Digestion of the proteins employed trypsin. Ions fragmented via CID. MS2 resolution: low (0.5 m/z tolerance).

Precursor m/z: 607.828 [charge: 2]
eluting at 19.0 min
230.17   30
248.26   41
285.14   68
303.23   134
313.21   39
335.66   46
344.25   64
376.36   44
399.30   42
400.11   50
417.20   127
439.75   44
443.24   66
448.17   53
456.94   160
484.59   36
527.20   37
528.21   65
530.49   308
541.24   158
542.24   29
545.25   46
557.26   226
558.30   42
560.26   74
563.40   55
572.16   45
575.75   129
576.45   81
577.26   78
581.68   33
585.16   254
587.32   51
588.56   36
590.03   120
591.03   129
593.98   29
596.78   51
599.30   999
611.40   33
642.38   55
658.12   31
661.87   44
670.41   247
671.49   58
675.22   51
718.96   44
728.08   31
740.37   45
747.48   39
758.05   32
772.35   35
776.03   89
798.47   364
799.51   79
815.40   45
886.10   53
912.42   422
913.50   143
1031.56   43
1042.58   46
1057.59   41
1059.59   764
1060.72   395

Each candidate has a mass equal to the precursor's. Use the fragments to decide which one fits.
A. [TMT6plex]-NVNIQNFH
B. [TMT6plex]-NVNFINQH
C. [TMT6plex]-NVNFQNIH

A fits best. Matched b and y ion counts: 12 for A, 6 for B and 6 for C.

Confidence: 0.99
Peak annotations: y2-H2O 285.14, y2 303.23, b1 344.25, y3 417.20, b2 443.24, y4-H2O 527.20, y4-NH3 528.21, y4 545.25, b3 557.26, b3 isotope 558.30, precursor-H2O++ 599.30, a4 642.38, b4 670.41, b4 isotope 671.49, y6 772.35, b5 798.47, b5 isotope 799.51, b6 912.42, b6 isotope 913.50, a7 1031.56, b7-NH3 1042.58, b7 1059.59, b7 isotope 1060.72